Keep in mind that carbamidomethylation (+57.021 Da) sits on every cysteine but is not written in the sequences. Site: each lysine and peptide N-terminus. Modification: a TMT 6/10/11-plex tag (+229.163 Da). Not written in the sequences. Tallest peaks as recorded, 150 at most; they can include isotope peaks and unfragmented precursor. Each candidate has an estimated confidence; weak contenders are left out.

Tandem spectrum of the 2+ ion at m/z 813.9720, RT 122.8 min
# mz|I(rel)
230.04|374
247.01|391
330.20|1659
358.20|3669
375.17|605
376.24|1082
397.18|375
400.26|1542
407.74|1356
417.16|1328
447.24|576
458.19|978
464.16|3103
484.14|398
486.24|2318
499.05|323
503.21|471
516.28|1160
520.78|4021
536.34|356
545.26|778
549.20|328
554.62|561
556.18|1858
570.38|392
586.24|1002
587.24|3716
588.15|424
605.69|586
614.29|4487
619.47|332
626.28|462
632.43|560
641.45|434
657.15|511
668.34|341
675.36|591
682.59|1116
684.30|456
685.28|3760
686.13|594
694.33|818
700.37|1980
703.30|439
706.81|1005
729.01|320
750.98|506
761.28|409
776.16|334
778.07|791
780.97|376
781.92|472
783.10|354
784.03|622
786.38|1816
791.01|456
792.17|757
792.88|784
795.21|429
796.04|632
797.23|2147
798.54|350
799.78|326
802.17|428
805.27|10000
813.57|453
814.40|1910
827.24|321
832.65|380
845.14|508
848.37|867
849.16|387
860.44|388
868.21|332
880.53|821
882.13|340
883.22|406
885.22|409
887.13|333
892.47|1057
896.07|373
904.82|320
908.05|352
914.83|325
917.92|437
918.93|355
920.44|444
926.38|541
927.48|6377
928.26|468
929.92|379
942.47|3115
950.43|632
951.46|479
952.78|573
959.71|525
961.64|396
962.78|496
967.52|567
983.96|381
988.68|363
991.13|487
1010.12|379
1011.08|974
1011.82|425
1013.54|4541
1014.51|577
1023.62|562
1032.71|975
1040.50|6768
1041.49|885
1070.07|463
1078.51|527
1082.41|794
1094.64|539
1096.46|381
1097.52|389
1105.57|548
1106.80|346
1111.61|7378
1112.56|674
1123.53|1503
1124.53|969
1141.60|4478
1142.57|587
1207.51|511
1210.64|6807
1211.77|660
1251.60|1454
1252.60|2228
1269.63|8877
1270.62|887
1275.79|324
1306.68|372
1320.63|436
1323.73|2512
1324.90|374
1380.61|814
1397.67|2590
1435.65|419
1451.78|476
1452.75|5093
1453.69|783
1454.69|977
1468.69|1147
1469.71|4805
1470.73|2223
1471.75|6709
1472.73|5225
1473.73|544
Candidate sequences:
1) QQQAELLAVIER	high, 99%
PTMs: only the fixed ones | Share of listed intensity explained: 57% | Bonds covered: 10 of 11 | Species: Homo sapiens | Measured neutral mass: 1625.929 Da | Order not fixed by the main ion series: E5-L6
Assignments: 330.20 -> a1; 358.20 -> b1; 400.26 -> y3-NH3; 417.16 -> y3; 458.19 -> a2; 486.24 -> b2; 516.28 -> y4; 586.24 -> a3; 587.24 -> y5; 588.15 -> y5 iso1; 614.29 -> b3; 668.34 -> b4-NH3; 685.28 -> b4; 686.13 -> b4 iso1; 700.37 -> y6; 786.38 -> a5; 797.23 -> b5-NH3; 805.27 -> precursor-H2O++; 927.48 -> b6; 942.47 -> y8; 1013.54 -> y9; 1014.51 -> y9 iso1; 1040.50 -> b7; 1041.49 -> b7 iso1; 1094.64 -> b8-NH3; 1111.61 -> b8; 1112.56 -> b8 iso1; 1123.53 -> y10-H2O; 1124.53 -> y10-H2O iso1; 1141.60 -> y10; 1142.57 -> y10 iso1; 1210.64 -> b9; 1211.77 -> b9 iso1; 1251.60 -> y11-H2O; 1252.60 -> y11-NH3; 1269.63 -> y11; 1270.62 -> y11 iso1; 1306.68 -> b10-NH3; 1323.73 -> b10; 1324.90 -> b10 iso1; 1452.75 -> b11; 1453.69 -> b11 iso1

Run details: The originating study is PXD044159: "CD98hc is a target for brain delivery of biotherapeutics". The sample was taken from Homo sapiens. Proteins were cut into peptides with trypsin. Instrument: Orbitrap Fusion; fragmentation: CID. Fragment masses are of low resolution, good to about 0.5 m/z.